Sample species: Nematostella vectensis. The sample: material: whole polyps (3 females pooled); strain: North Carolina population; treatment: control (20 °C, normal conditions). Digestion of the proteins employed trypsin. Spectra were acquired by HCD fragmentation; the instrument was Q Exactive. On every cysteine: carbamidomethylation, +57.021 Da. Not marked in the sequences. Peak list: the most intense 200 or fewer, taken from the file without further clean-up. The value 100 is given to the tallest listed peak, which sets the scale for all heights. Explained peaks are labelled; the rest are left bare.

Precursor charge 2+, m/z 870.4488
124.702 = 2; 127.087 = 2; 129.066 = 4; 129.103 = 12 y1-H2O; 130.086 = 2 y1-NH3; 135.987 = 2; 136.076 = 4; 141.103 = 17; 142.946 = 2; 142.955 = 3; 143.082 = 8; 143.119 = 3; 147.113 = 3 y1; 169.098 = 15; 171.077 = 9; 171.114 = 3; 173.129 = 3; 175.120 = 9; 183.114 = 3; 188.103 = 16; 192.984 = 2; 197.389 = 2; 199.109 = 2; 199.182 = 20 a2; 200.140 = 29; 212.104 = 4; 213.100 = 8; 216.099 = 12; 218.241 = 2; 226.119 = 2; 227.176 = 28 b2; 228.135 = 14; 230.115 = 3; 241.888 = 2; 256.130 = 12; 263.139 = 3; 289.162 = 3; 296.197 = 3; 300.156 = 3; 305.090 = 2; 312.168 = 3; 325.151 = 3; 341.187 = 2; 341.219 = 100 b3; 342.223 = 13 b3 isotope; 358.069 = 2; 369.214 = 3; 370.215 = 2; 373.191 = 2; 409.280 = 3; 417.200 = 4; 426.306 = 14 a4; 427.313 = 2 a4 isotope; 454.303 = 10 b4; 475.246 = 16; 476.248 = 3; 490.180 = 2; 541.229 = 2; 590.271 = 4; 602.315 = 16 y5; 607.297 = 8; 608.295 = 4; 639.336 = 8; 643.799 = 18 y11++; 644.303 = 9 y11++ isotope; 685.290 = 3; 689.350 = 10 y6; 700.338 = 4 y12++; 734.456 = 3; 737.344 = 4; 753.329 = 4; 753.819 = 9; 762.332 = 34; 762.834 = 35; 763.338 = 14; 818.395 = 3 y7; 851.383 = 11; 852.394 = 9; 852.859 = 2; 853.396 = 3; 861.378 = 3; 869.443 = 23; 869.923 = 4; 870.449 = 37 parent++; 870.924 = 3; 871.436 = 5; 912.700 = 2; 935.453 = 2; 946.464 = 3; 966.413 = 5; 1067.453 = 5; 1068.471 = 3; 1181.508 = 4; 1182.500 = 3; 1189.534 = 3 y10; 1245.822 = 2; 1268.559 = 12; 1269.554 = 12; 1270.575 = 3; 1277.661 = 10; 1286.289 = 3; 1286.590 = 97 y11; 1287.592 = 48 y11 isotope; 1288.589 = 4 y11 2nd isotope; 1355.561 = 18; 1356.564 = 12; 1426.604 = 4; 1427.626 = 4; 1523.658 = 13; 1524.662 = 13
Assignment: LINIPNEQESPTEQK
ID confidence: 0.99
PTMs: none
Monoisotopic mass: 1738.8737 Da
Explained intensity: 44%
Backbone bonds with an ion: 8 of 14
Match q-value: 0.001
Organism: Nematostella vectensis
Measured neutral mass: 1738.883 Da
Residues the ladder does not order: N6-Q8, P11-Q14